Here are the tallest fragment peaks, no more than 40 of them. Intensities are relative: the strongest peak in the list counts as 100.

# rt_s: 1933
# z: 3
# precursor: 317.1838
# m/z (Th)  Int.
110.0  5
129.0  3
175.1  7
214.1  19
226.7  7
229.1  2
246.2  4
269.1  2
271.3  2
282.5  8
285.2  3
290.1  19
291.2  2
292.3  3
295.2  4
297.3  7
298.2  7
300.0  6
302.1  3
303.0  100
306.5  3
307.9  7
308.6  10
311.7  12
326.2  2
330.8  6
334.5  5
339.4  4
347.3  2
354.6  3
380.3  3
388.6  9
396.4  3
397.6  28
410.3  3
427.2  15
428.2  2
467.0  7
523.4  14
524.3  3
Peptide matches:
  [Carbamyl]-LRPLHDR 0.85
Mods: carbamylation on the N-terminus | Mass error: +4.4 ppm | Cleavages seen: 5 of 6 | Protein: Co-chaperonin GroES (groES, A0A1E7YR33) | Protein's organism: Acidithiobacillus caldus | Order not fixed by the main ion series: R2-P3
Interpreted peaks: {"Imm-H": 110.0, "y1": 175.1, "y3 2+": 214.1, "a2": 285.2, "y2": 290.1, "y6 2+": 397.6, "b3": 410.3, "y3": 427.2, "y3 M+1": 428.2, "b4": 523.4, "b4 M+1": 524.3}

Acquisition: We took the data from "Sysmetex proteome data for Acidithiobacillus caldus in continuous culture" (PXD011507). The sample was taken from Acidithiobacillus caldus. Experimental condition: strain: DSM 8584; genome: GCF_000175575.2; setting: axenic continuous culture, 38 °C; medium: Mackintosh basal salt medium with 5 mM potassium tetrathionate, pH 2.0. Digestion: trypsin. Spectra were acquired by CID fragmentation; the instrument was LTQ Orbitrap Elite. MS2 resolution: low (0.5 m/z tolerance).